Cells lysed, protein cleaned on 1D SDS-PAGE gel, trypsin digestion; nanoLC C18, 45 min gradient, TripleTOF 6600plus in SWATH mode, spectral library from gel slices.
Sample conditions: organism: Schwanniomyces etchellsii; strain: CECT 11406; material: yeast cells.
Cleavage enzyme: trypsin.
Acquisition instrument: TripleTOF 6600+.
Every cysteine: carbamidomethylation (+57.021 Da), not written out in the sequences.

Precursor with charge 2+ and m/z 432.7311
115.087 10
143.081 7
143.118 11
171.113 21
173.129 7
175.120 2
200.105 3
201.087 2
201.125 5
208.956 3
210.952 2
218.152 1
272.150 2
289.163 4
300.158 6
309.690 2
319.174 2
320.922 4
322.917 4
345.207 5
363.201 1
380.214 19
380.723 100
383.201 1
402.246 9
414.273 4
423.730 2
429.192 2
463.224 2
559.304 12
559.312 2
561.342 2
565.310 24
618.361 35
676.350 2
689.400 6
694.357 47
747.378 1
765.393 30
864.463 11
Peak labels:
y5+	694.357
y6+	765.393
y4+	565.310
b2+	171.113
precursor+	864.463
a2+	143.118
y3+	402.246
b3+	300.158
y2+	289.163
precursor-H2O++	423.730
y1+	175.120
b4+	463.224
y5-H2O+	676.350
y6-H2O+	747.378
y6++	383.201
Possible peptides: {"VAEYINR": "firm"}
Modifications: none; Error: -2.9 ppm; Share of listed intensity explained: 42%; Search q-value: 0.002; Precursor neutral mass: 863.448 Da